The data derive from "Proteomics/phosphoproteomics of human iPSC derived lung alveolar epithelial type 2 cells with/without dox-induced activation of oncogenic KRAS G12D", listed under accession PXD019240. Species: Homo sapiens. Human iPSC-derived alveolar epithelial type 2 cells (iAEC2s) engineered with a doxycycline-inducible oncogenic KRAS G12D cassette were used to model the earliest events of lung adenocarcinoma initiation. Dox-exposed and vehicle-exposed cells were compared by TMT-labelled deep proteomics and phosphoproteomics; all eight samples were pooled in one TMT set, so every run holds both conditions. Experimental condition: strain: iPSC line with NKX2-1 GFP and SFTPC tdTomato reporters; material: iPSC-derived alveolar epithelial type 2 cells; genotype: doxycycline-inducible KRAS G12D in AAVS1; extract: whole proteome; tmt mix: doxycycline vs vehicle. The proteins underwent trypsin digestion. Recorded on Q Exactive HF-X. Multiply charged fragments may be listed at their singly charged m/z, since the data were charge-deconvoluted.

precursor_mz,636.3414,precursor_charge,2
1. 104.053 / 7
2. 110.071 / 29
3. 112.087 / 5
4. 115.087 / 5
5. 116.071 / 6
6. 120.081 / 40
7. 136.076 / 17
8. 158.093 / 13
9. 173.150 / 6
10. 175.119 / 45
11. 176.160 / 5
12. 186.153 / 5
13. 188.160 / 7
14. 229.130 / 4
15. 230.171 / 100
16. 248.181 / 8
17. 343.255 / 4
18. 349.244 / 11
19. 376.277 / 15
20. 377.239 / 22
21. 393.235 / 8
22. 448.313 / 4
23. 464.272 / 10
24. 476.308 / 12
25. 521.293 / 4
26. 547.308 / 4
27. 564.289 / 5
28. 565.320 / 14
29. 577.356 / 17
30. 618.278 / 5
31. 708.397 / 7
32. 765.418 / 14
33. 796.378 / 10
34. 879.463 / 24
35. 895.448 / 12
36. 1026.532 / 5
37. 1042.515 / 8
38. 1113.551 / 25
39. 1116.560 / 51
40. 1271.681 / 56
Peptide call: (tmt)-FVTMGNFAR - confident, 99%
PTMs: a TMT 6/10/11-plex tag on the N-terminus
Monoisotopic mass: 1270.6695 Da
Matched intensity: 64%
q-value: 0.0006
Source protein: Dynein axonemal assembly factor 10 (DNAAF10, Q96MX6)
Location: 33-41
Neutral mass: 1270.668 Da
What each peak is:
175.119	y_1
564.289	y_5
796.378	y_7
895.448	y_8
377.239	b_1
476.308	b_2
577.356	b_3
708.397	b_4
765.418	b_5
879.463	b_6
1026.532	b_7
158.093	y_1-17
229.130	y_2-17
349.244	a_1
448.313	a_2
1271.681	precursor
104.053	imm(M)
112.087	imm(R-17)
120.081	imm(F)
230.171	intact tag